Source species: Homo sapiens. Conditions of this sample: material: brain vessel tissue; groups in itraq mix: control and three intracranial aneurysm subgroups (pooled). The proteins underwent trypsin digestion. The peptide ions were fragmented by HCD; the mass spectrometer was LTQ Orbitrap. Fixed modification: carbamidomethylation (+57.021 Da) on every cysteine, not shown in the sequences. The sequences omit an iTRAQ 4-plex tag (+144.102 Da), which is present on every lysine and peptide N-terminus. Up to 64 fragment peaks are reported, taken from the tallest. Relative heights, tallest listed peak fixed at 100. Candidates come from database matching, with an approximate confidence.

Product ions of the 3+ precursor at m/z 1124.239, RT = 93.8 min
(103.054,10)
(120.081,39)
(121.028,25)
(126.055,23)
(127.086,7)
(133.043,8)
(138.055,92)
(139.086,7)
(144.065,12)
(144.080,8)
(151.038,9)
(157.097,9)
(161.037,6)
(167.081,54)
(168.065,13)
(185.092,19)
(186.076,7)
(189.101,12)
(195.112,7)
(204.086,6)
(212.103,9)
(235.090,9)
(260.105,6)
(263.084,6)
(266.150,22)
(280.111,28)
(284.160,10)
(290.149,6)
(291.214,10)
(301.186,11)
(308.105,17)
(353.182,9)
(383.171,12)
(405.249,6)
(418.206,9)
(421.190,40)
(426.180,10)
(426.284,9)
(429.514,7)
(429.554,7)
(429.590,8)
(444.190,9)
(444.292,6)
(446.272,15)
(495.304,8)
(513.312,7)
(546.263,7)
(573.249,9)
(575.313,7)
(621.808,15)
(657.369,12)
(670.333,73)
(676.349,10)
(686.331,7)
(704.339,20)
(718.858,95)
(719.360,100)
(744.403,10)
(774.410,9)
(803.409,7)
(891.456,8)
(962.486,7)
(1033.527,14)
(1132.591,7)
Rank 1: VLSSSGSEAAVPSVCFLVPPPNQEAQEAVTR - 0.90
Modified residues: only the fixed ones
Monoisotopic mass: 3369.6997 Da
Bonds covered: 11 of 30
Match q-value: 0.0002
Observed mass: 3369.695 Da
Stretches of unproven order: V1-S3, S4-E8, P12-V18, P21-E24, A25-Q26, A28-R31
Interpreted peaks:
(103.054,10) unassigned
(120.081,39) imm. F
(121.028,25) unassigned
(126.055,23) unassigned
(127.086,7) unassigned
(133.043,8) imm. C(cam)
(138.055,92) unassigned
(139.086,7) unassigned
(144.065,12) unassigned
(144.080,8) unassigned
(151.038,9) unassigned
(157.097,9) unassigned
(161.037,6) unassigned
(167.081,54) unassigned
(168.065,13) unassigned
(185.092,19) unassigned
(186.076,7) unassigned
(189.101,12) unassigned
(195.112,7) unassigned
(204.086,6) unassigned
(212.103,9) unassigned
(235.090,9) unassigned
(260.105,6) unassigned
(263.084,6) unassigned
(266.150,22) internal VPS-H2O
(280.111,28) unassigned
(284.160,10) internal VPS
(290.149,6) unassigned
(291.214,10) unassigned
(301.186,11) unassigned
(308.105,17) unassigned
(353.182,9) unassigned
(383.171,12) unassigned
(405.249,6) unassigned
(418.206,9) unassigned
(421.190,40) internal CFL
(426.180,10) unassigned
(426.284,9) b3-H2O
(429.514,7) unassigned
(429.554,7) unassigned
(429.590,8) unassigned
(444.190,9) internal PSVC
(444.292,6) b3
(446.272,15) y4
(495.304,8) unassigned
(513.312,7) b4-H2O
(546.263,7) unassigned
(573.249,9) unassigned
(575.313,7) y5
(621.808,15) y11++
(657.369,12) b6-H2O
(670.333,73) y12++
(676.349,10) unassigned
(686.331,7) unassigned
(704.339,20) internal PSVCFL
(718.858,95) y13++
(719.360,100) y13++ 13C
(744.403,10) b7-H2O
(774.410,9) y7
(803.409,7) unassigned
(891.456,8) b8
(962.486,7) b9
(1033.527,14) b10
(1132.591,7) b11